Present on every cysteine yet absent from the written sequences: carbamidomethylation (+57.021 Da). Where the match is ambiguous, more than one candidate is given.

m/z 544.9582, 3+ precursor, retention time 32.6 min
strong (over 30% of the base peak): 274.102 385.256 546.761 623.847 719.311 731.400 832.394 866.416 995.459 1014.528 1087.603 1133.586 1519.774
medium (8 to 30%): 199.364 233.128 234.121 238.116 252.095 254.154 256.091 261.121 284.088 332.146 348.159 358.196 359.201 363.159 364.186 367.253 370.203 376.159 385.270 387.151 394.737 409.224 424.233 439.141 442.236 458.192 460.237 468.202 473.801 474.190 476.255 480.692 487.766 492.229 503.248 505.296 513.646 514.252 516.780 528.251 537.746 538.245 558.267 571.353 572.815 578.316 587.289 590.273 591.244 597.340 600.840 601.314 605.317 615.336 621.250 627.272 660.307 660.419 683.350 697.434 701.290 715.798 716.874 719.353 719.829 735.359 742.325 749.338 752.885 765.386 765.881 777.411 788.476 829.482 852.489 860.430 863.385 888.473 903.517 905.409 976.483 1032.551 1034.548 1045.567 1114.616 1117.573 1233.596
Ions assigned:
- y3 +PLR, 385.256
- y5 +FK, 660.419
- y6 +Q, 788.476
- y6 2+, 394.737
- y7 +D, 903.517
- y8 +E, 1032.551
- y8 2+, 516.780
- y9 +T, 1133.586
- y10 2+ +L, 623.847
- y12 2+ +GE, 716.874
- y13 +S, 1519.774
- b6, 601.314
- y8-H2O, 1014.528
- y10-NH3 2+, 615.336
- int SGE-H2O, 256.091
- int SGE, 274.102
Assignment: LSGELTEDQFKPLR (confident)
Intensity explained: 27%
From protein: Sulfite reductase, beta subunit (cysI, A0A0H3C5T3)
Position in protein: 27-40
Neutral mass: 1631.853 Da
Order not shown by the fragments: G3-E4, F10-K11, P12-R14

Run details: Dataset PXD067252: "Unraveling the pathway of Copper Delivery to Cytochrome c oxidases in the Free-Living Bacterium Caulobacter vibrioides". The sample comes from Caulobacter vibrioides NA1000. Protease: trypsin. Spectra were acquired on timsTOF Pro.